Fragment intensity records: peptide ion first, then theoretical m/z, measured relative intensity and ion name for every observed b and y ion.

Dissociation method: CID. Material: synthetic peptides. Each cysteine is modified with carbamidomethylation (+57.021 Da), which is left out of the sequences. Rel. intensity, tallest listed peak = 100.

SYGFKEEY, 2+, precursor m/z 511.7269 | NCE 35
182.081 / 11 y1; 251.103 / 27 b2; 308.124 / 4 b3; 421.190 / 5 b7++; 455.193 / 5 b4
468.211 / 4 y7++; 568.261 / 7 y4; 712.330 / 3 b6; 715.330 / 6 y5; 772.351 / 100 y6
841.373 / 27 b7

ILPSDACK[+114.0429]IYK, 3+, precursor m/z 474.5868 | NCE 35
227.175 / 8 b2; 598.292 / 100 y9++; 654.834 / 2 y10++

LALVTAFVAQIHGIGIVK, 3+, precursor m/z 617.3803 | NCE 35
185.128 / 5 b2; 298.213 / 10 b3; 397.281 / 8 b4; 418.771 / 2 y8++; 482.801 / 4 y9++
498.329 / 4 b5; 518.319 / 6 y10++; 567.853 / 6 y11++; 569.366 / 4 b6; 586.392 / 3 y6
641.388 / 22 y12++; 676.906 / 22 y13++; 727.430 / 92 y14++; 776.964 / 54 y15++; 815.503 / 2 b8
833.506 / 100 y16++; 869.025 / 11 y17++

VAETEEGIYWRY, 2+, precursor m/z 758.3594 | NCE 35
300.155 / 5 b3; 338.182 / 21 y2; 401.203 / 3 b4; 429.219 / 1 y6++; 524.262 / 41 y3
530.246 / 11 b5; 608.785 / 2 y9++; 659.288 / 24 b6; 667.822 / 89 b11++; 673.307 / 10 y10++
687.325 / 100 y4; 708.825 / 1 y11++; 716.310 / 8 b7; 800.409 / 11 y5; 829.394 / 36 b8
857.430 / 35 y6; 986.473 / 25 y7; 992.457 / 20 b9; 1115.516 / 10 y8; 1178.536 / 15 b10
1216.563 / 12 y9; 1345.606 / 4 y10

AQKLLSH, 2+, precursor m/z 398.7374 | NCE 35
156.077 / 47 y1; 200.103 / 40 b2; 243.109 / 24 y2; 299.190 / 11 y5++; 321.203 / 2 b6++
328.198 / 8 b3; 356.193 / 23 y3; 363.219 / 16 y6++; 441.282 / 13 b4; 469.277 / 53 y4
554.366 / 18 b5; 597.372 / 100 y5; 641.398 / 23 b6

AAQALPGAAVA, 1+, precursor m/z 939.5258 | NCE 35
455.261 / 5 b5; 485.272 / 52 y6; 552.314 / 2 b6; 598.356 / 6 y7; 609.336 / 1 b7
669.393 / 1 y8; 680.373 / 17 b8; 751.410 / 40 b9; 797.452 / 2 y9; 850.478 / 100 b10

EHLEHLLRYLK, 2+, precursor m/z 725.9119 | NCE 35
267.109 / 10 b2; 380.193 / 14 b3; 423.260 / 10 y3; 471.798 / 2 y7++; 509.235 / 10 b4
514.785 / 16 b8++; 579.361 / 18 y4; 592.861 / 16 y9++; 596.317 / 40 b9++; 646.294 / 8 b5
652.859 / 100 b10++; 661.391 / 80 y10++; 692.445 / 24 y5; 759.378 / 10 b6; 805.529 / 16 y6
872.462 / 12 b7; 942.588 / 48 y7; 1028.564 / 12 b8; 1071.631 / 24 y8; 1184.715 / 18 y9
1191.627 / 8 b9; 1304.711 / 10 b10

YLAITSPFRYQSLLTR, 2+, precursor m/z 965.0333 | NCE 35
277.155 / 14 b2; 348.192 / 42 b3; 389.251 / 12 y3; 461.276 / 7 b4; 502.335 / 14 y4
518.799 / 19 y8++; 525.293 / 5 b9++; 562.324 / 14 b5; 589.367 / 28 y5; 592.333 / 9 y9++
606.824 / 7 b10++; 640.859 / 33 y10++; 649.356 / 7 b6; 684.375 / 42 y11++; 714.370 / 12 b12++
717.425 / 23 y6; 734.899 / 19 y12++; 746.408 / 9 b7; 770.912 / 9 b13++; 791.441 / 33 y13++
827.454 / 42 b14++; 877.977 / 12 b15++; 880.489 / 93 y7; 883.502 / 23 y15++; 893.477 / 16 b8
1036.590 / 5 y8; 1049.578 / 26 b9; 1183.658 / 7 y9; 1212.641 / 19 b10; 1280.711 / 14 y10
1340.700 / 30 b11; 1367.743 / 5 y11; 1427.732 / 33 b12; 1468.791 / 12 y12; 1540.816 / 56 b13
1652.912 / 5 y14; 1653.900 / 56 b14; 1754.948 / 100 b15

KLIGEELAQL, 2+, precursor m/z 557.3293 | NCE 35
242.186 / 18 b2; 260.160 / 16 y2; 331.198 / 9 y3; 355.270 / 16 b3; 392.234 / 2 b7++
412.292 / 3 b4; 427.753 / 26 b8++; 444.282 / 6 y4; 491.782 / 100 b9++; 541.334 / 36 b5
573.324 / 12 y5; 670.377 / 15 b6; 759.388 / 13 y7; 783.461 / 36 b7; 854.498 / 59 b8
872.472 / 8 y8; 982.557 / 29 b9

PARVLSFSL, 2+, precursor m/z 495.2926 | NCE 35
169.097 / 1 b2; 212.637 / 7 b4++; 219.134 / 67 y2; 312.695 / 6 b6++; 325.198 / 8 b3
366.202 / 14 y3; 386.229 / 20 b7++; 424.267 / 12 b4; 429.745 / 96 b8++; 453.234 / 19 y4
537.351 / 75 b5; 566.318 / 3 y5; 624.383 / 37 b6; 665.387 / 3 y6; 771.451 / 100 b7
821.488 / 6 y7; 858.483 / 40 b8; 892.525 / 3 y8

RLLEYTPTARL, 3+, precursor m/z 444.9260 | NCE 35
135.600 / 2 b2++; 270.192 / 12 b2; 279.174 / 100 y5++; 329.698 / 9 y6++; 338.195 / 4 b5++
359.240 / 4 y3; 383.277 / 1 b3; 388.719 / 86 b6++; 411.229 / 1 y7++; 460.288 / 7 y4
487.769 / 3 b8++; 512.319 / 7 b4; 557.341 / 75 y5; 601.338 / 5 b10++; 658.388 / 1 y6
675.382 / 21 b5; 776.430 / 40 b6